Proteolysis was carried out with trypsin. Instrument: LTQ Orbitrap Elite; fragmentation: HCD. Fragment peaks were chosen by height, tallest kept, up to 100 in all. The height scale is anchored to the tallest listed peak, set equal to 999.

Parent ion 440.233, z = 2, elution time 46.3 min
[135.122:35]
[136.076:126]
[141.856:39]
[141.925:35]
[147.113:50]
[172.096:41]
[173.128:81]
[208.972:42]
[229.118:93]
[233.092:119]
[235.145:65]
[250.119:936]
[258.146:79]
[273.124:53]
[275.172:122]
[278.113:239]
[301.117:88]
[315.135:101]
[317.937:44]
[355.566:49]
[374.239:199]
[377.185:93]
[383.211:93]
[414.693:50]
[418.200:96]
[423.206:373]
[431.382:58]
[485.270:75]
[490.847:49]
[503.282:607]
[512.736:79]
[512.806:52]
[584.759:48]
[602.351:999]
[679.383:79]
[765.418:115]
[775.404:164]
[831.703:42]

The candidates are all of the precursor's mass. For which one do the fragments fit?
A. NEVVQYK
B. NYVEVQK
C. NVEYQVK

B, that is, NYVEVQK.

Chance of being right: 99%
Fragment annotation:
mz,ion
602.351,y5
250.119,a2
503.282,y4
278.113,b2
374.239,y3
136.076,imm. Y
275.172,y2
765.418,y6
377.185,b3
229.118,internal-VE
383.211,y6++
258.146,y2-NH3
485.270,y4-H2O
147.113,y1